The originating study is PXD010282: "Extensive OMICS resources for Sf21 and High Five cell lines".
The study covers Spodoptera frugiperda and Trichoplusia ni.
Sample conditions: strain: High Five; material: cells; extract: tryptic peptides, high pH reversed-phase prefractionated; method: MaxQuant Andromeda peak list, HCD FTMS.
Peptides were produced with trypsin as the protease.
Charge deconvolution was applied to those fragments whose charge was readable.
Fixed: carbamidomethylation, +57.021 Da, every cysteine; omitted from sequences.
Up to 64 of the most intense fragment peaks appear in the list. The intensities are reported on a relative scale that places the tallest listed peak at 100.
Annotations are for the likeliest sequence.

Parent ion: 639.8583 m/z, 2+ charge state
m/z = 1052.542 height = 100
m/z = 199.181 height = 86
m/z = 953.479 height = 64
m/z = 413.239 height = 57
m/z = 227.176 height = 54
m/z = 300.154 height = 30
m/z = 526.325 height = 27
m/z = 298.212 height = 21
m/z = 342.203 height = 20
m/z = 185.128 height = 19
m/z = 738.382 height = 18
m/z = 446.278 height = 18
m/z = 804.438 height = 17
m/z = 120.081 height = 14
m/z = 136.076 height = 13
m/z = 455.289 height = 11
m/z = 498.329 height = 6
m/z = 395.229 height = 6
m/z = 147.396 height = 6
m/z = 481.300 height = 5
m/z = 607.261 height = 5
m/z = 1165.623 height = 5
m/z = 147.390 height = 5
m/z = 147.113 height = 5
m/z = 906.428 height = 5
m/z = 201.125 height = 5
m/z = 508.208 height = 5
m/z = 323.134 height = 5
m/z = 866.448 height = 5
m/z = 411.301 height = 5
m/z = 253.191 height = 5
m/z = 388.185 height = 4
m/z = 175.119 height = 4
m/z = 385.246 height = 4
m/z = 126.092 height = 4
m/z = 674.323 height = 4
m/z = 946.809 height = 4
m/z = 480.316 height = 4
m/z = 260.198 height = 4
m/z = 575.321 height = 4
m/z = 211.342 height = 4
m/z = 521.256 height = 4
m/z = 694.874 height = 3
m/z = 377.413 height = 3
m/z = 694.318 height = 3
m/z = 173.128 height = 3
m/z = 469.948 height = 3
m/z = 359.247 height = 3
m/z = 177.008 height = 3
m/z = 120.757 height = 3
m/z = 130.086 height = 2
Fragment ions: {"147.11": "y_1", "260.20": "y_2", "446.28": "y_3", "575.32": "y_4", "738.38": "y_5", "866.45": "y_6", "953.48": "y_7", "1052.54": "y_8", "1165.62": "y_9", "227.18": "b_2", "130.09": "y_1-NH3", "199.18": "a_2", "508.21": "int(SQYE)", "136.08": "imm(Y)"}
Putative peptide: LIVSQYEWLK
Match probability: 99%
Calculated monoisotopic mass: 1277.7020 Da
Precursor mass error: +0.1 ppm
Intensity explained: 53%
Bonds covered: 9 of 9
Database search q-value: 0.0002
Source protein: Purple acid phosphatase (LOC113495569, A0A7E5VP75)
Location: 255-264
Organism: Trichoplusia ni
Order taken from the database: none